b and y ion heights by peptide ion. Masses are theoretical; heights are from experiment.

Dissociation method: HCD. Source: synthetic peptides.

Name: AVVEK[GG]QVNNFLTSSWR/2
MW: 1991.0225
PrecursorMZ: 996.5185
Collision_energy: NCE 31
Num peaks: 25
171.113 26 b2
175.119 14 y1
270.181 19 b3
361.198 13 y2
399.224 9 b4
448.230 23 y3
535.262 39 y4
636.310 60 y5
641.362 16 b5
749.394 42 y6
769.420 14 b6
797.410 33 y12(2+)
861.932 16 y13(2+)
868.489 13 b7
896.462 29 y7
911.466 22 y14(2+)
982.532 4 b8
1010.505 36 y8
1096.575 4 b9
1124.548 100 y9
1223.617 71 y10
1351.675 62 y11
1356.727 4 b11
1593.813 15 y12
1722.856 10 y13

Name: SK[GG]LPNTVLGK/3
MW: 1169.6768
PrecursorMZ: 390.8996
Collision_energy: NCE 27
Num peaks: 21
147.113 18 y1
159.113 1 y3(2+)
204.134 65 y2
208.647 2 y4(2+)
259.171 2 y5(2+)
270.661 1 b4(2+)
317.218 100 y3
327.682 2 b5(2+)
330.177 36 b2
364.719 30 y7(2+)
378.206 5 b6(2+)
416.287 30 y4
421.261 2 y8(2+)
443.261 61 b3
517.334 24 y5
540.314 6 b4
631.377 12 y6
654.357 11 b5
728.430 19 y7
755.405 11 b6
841.514 1 y8

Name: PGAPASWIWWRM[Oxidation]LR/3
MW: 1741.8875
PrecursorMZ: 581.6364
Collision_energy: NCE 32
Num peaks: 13
155.081 74 b2
175.119 10 y1
226.119 48 b3
288.203 2 y2
323.171 2 b4
538.795 2 y7(2+)
631.834 3 y8(2+)
667.320 2 b7
675.350 13 y9(2+)
710.869 17 y10(2+)
759.395 100 y11(2+)
794.914 23 y12(2+)
823.425 84 y13(2+)

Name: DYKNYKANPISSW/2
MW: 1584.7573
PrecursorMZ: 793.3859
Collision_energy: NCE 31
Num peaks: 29
205.097 100 y1
279.098 10 b2
292.129 76 y2
379.161 20 y3
407.193 11 b3
442.219 2 b7(2+)
492.245 2 y4
499.241 10 b8(2+)
521.235 23 b4
547.767 29 b9(2+)
589.298 48 y5
604.309 17 b10(2+)
647.825 10 b11(2+)
654.341 12 y11(2+)
684.299 20 b5
691.341 6 b12(2+)
703.341 7 y6
735.872 6 y12(2+)
812.394 7 b6
883.431 11 b7
902.473 13 y8
997.474 36 b8
1065.536 14 y9
1094.526 3 b9
1179.579 20 y10
1207.611 17 b10
1294.643 7 b11
1307.674 3 y11
1381.675 2 b12

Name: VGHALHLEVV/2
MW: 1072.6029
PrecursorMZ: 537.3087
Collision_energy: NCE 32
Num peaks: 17
118.086 7 y1
157.097 2 b2
217.155 14 y2
294.156 7 b3
308.172 22 b6(2+)
364.714 29 b7(2+)
429.235 100 b8(2+)
478.277 8 b5
478.769 13 b9(2+)
487.775 3 y9(2+)
596.340 2 y5
615.336 27 b6
728.420 7 b7
780.461 2 y7
857.463 16 b8
956.531 2 b9
974.542 1 y9

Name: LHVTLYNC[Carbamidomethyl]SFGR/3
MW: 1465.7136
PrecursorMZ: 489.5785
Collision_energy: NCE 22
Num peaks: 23
175.119 4 y1
190.108 6 y3(2+)
232.140 32 y2
233.624 4 y4(2+)
251.150 12 b2
313.639 23 y5(2+)
350.219 21 b3
364.211 6 b6(2+)
370.661 23 y6(2+)
379.209 86 y3
421.232 19 b7(2+)
451.266 17 b4
452.193 7 y7(2+)
466.241 100 y4
501.247 17 b8(2+)
508.735 2 y8(2+)
564.350 72 b5
626.271 68 y5
727.414 47 b6
740.314 37 y6
841.457 22 b7
903.378 3 y7
1001.487 2 b8

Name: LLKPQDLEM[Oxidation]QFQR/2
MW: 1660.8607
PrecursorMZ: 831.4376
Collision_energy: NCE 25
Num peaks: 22
175.119 4 y1
227.175 7 b2
303.178 2 y2
355.270 10 b3
450.246 2 y3
452.323 2 b4
578.305 2 y4
580.382 2 b5
654.306 50 y10(2+)
695.409 7 b6
718.354 69 y11(2+)
725.340 4 y5
774.896 5 y12(2+)
808.493 3 b7
854.383 6 y6
937.535 3 b8
967.467 10 y7
1082.494 5 y8
1210.552 3 y9
1307.605 100 y10
1435.700 2 y11
1487.756 1 b12

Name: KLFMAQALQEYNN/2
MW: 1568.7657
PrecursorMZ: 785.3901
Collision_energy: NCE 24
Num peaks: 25
133.061 8 y1
242.186 12 b2
247.104 52 y2
389.255 21 b3
395.718 3 b7(2+)
410.167 38 y3
452.260 6 b8(2+)
516.289 15 b9(2+)
520.295 34 b4
539.210 24 y4
580.810 57 b10(2+)
591.332 31 b5
662.342 32 b11(2+)
667.268 26 y5
719.391 68 b6
780.352 11 y6
790.428 55 b7
851.389 9 y7
903.512 96 b8
979.448 8 y8
1031.571 86 b9
1050.485 5 y9
1160.613 100 b10
1181.526 4 y10
1323.677 34 b11

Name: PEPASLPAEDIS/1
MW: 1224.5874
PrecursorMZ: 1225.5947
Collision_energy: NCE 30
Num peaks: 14
219.134 3 y2
227.103 39 b2
324.155 16 b3
395.193 27 b4
463.203 2 y4
482.225 16 b5
595.309 31 b6
631.293 100 y6
692.361 3 b7
744.377 11 y7
892.441 5 b9
999.499 28 y10
1007.468 10 b10
1120.552 6 b11

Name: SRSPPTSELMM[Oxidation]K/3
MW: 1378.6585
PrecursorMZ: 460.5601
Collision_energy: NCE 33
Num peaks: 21
147.113 33 y1
166.090 4 b3(2+)
214.616 25 b4(2+)
244.140 22 b2
263.143 12 b5(2+)
269.640 4 y4(2+)
294.148 53 y2
313.666 14 b6(2+)
331.172 100 b3
357.182 2 b7(2+)
425.189 59 y3
428.225 20 b4
538.273 50 y4
543.766 2 b10(2+)
626.326 24 b6
667.315 17 y5
713.358 11 b7
754.347 32 y6
842.400 17 b8
855.395 8 y7
955.484 2 b9

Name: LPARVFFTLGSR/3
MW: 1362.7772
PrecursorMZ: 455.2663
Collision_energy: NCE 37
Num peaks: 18
175.119 27 y1
211.144 2 b2
216.632 2 y4(2+)
262.151 4 y2
319.172 59 y3
432.257 47 y4
438.282 6 b4
533.304 39 y5
537.351 4 b5
541.809 5 y9(2+)
577.327 31 y10(2+)
625.854 100 y11(2+)
680.373 15 y6
684.419 8 b6
827.441 14 y7
831.488 3 b7
926.509 13 y8
932.535 3 b8

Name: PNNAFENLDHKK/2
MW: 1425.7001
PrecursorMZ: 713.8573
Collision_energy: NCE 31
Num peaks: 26
147.113 24 y1
212.103 100 b2
275.208 34 y2
326.146 77 b3
397.183 59 b4
412.267 86 y3
515.769 2 y8(2+)
527.294 25 y4
544.251 13 b5
551.288 5 y9(2+)
608.309 27 y10(2+)
640.378 12 y5
640.805 36 b11(2+)
665.331 44 y11(2+)
673.294 5 b6
754.421 39 y6
787.337 6 b7
883.463 53 y7
900.421 5 b8
1015.448 22 b9
1030.532 86 y8
1101.569 42 y9
1152.507 11 b10
1215.612 50 y10
1280.602 5 b11
1329.655 25 y11

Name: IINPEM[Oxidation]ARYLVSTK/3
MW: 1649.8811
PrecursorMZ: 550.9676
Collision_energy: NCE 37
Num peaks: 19
147.113 71 y1
227.175 73 b2
248.160 61 y2
335.193 100 y3
341.218 11 b3
434.261 29 y4
469.277 5 y8(2+)
542.795 11 y9(2+)
547.345 6 y5
607.316 11 y10(2+)
655.842 95 y11(2+)
710.408 8 y6
712.864 59 y12(2+)
769.406 11 y13(2+)
866.509 5 y7
937.547 12 y8
1084.582 9 y9
1213.625 5 y10
1310.677 8 y11

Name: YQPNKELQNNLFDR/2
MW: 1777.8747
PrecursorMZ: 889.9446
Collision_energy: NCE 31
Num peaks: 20
175.119 20 y1
290.146 5 y2
292.129 28 b2
437.214 7 y3
550.298 3 y4
638.836 11 y10(2+)
664.341 5 y5
695.857 8 y11(2+)
744.384 100 y12(2+)
745.375 20 b12(2+)
760.362 2 b6
778.384 14 y6
873.446 3 b7
906.443 18 y7
1019.527 28 y8
1148.569 26 y9
1276.664 9 y10
1390.707 4 y11
1487.760 36 y12
1489.743 6 b12